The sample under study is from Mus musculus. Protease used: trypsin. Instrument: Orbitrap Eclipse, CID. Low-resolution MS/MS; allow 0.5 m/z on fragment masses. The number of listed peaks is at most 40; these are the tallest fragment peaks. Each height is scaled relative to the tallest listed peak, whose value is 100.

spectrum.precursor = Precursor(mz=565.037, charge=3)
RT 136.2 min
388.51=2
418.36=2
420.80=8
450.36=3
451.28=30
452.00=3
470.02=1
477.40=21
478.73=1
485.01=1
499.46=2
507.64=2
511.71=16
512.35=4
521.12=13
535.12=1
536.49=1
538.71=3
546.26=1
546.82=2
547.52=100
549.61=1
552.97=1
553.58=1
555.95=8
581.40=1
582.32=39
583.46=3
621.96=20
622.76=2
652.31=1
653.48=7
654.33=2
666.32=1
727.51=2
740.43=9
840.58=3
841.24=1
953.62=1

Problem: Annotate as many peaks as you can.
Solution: {"547.52": "b8-H2O^2", "582.32": "y2", "451.28": "y1", "477.40": "b6^2", "621.96": "b9^2", "511.71": "b7-H2O^2", "521.12": "b7^2", "740.43": "y4", "420.80": "b5^2", "653.48": "y3", "840.58": "b5", "583.46": "y2 13C", "654.33": "y3 13C"}

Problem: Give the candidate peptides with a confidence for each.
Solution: [+304.2071]-LLPVLISAMK[+304.2071], very strong, 99%

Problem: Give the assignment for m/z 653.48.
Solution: For m/z 653.48, the assignment is y3: the last 3 residues (AMK), charge 1+.

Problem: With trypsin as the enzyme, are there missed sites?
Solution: None were missed.

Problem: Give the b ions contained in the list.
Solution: b5, b6, b7 and b9.